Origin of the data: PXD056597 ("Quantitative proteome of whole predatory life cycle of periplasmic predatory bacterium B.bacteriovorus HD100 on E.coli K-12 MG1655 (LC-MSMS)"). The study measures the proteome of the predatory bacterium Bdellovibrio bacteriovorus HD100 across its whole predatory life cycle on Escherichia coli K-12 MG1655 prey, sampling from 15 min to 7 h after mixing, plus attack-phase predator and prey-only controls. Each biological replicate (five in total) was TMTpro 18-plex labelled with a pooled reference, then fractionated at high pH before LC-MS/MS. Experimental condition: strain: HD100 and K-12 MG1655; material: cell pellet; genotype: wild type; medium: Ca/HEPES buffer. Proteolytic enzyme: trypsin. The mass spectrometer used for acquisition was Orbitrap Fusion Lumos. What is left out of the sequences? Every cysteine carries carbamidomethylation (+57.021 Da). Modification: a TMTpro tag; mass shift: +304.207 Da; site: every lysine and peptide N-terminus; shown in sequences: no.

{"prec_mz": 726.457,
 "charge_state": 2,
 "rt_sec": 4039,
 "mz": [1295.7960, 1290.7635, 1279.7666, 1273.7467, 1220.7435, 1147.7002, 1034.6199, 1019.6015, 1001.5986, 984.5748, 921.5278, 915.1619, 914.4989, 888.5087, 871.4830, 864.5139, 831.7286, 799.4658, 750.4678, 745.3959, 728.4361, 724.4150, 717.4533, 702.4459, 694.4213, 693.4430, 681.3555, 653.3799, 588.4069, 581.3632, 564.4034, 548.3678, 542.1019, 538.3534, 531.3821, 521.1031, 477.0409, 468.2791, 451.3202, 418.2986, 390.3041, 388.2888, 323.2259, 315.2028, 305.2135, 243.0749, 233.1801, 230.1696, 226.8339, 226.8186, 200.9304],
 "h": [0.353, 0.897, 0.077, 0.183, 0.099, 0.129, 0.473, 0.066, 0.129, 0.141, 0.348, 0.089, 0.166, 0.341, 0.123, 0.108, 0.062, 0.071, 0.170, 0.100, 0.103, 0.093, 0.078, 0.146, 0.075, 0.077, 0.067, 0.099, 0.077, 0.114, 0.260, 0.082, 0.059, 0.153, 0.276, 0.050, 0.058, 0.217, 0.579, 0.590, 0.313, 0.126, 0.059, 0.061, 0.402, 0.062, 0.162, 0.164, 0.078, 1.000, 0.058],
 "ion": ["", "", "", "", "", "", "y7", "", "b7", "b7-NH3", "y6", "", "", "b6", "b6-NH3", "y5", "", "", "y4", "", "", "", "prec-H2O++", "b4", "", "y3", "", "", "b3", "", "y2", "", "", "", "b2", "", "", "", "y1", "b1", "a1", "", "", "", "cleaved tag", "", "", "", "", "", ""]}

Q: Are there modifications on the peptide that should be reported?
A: No, nothing to report.

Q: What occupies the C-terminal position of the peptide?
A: The residue is lysine (K).

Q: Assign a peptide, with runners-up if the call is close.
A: ILGNGELK (high)

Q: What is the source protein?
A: Large ribosomal subunit protein uL15 (rplO, Q6MJ31), residues 109 to 116.

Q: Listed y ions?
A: y1, y2, y3, y4, y5, y6 and y7.